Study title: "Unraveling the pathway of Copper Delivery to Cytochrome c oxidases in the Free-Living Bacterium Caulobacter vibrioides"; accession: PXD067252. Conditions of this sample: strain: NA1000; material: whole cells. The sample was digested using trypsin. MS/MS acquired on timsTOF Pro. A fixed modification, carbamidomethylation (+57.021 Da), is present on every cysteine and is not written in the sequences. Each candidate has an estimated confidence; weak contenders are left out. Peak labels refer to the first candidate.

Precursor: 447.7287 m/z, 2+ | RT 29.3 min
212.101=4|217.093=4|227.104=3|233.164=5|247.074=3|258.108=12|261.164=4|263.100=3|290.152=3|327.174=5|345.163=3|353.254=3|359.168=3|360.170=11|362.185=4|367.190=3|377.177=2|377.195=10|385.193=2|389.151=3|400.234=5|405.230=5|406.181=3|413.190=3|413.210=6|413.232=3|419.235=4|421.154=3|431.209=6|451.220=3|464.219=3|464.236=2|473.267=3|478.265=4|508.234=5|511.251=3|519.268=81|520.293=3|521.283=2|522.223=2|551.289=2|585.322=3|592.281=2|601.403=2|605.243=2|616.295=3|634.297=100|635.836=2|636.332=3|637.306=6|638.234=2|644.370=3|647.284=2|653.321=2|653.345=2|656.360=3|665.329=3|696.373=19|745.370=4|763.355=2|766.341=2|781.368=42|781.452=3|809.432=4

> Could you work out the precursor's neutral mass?
In daltons, 893.443, from (m/z − 1.00728) × 2.

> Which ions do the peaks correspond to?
{"634.297": "y6", "519.268": "y5", "781.368": "y7", "258.108": "DAA internal", "360.170": "y3-NH3", "377.195": "y3", "431.209": "y4-NH3", "233.164": "a2", "261.164": "b2", "389.151": "DAAM internal", "263.100": "FD internal", "616.295": "y6-H2O", "763.355": "y7-H2O"}

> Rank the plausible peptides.
LFDAAMAR (almost certain)

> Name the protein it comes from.
HTH tetR-type domain-containing protein (CCNA_00529, A0A0H3C4W5), residues 78 to 85.

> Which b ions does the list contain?
b2.

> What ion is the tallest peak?
At m/z 634.297 the ion is y6, which denotes the last 6 residues (DAAMAR), charge 1+.

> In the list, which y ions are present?
y3, y5, y6 and y7.